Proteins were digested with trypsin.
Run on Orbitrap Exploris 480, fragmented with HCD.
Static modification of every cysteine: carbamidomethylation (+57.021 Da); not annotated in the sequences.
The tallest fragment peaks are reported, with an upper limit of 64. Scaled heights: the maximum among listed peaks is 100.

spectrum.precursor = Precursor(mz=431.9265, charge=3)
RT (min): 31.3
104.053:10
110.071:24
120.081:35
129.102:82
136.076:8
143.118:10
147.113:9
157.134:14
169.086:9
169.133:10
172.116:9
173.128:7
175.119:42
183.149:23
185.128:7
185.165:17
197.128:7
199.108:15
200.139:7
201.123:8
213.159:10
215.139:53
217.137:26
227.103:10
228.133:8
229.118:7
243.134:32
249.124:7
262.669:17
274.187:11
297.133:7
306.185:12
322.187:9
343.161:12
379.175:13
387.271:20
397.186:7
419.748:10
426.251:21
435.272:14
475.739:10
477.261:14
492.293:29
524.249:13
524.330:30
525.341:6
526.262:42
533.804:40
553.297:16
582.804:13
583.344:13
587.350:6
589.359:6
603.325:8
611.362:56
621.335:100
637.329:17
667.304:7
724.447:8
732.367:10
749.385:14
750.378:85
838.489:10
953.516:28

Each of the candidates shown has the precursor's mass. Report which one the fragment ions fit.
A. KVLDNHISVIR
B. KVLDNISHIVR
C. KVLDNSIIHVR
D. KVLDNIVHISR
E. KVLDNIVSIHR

B, sequence KVLDNISHIVR.

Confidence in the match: 99%
Fragment assignments: y1 (175.119), y2 (274.187), y3 (387.271), y4 (524.330), y4++ (262.669), y5 (611.362), y5++ (306.185), y6 (724.447), y7 (838.489), y7++ (419.748), y8 (953.516), y8++ (477.261), y9++ (533.804), b5-NH3 (553.297), p-NH3+++ (426.251), internal-LDN (343.161), H immonium (110.071)